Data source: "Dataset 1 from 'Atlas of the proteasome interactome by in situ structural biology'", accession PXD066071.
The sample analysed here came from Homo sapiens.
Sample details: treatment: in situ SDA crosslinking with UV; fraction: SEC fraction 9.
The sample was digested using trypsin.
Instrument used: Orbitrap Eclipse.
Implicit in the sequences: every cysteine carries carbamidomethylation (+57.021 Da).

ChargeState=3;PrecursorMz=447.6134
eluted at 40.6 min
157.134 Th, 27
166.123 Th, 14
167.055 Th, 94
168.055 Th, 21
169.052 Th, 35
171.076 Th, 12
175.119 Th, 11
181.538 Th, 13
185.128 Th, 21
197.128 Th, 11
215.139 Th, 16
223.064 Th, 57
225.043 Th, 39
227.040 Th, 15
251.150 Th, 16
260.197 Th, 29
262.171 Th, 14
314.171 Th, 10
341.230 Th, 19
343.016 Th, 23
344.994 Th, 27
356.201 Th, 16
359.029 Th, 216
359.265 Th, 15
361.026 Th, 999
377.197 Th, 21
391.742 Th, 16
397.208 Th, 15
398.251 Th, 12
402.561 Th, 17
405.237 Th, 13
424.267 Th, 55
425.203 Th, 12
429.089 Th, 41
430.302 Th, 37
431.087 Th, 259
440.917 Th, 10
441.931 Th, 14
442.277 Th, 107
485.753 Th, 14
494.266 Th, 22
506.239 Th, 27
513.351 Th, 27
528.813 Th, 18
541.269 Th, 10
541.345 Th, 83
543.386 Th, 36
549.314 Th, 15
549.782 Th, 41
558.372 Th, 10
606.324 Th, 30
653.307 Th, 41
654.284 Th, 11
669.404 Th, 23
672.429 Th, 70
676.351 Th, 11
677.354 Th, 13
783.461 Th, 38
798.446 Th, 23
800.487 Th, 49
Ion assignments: {"y2 +LK": 260.197, "y3 +V": 359.265, "y4 +A": 430.302, "y5 +I": 543.386, "y6 +E": 672.429, "y7 +Q": 800.487, "b3 +RAI": 341.230, "b4 +T": 442.277, "b5 +V": 541.345, "b6 +Q": 669.404, "b7 +E": 798.446, "y7-NH3": 783.461, "y7-H2O 2+": 391.742, "b4-H2O": 424.267, "b5-H2O 2+": 262.171, "a5": 513.351, "int EIA": 314.171}
Peptide candidates: {"RAITVQEIAVLK": 0.99}
Modified residues: none
Calculated mass: 1339.8187 Da
Precursor error: -0.3 ppm
Explained intensity: 22%
From protein: Pseudouridylate synthase 7 homolog (PUS7, Q96PZ0)
Residues: 296-307
Observed mass: 1339.818 Da
Residues the ladder does not order: R1-I3, L11-K12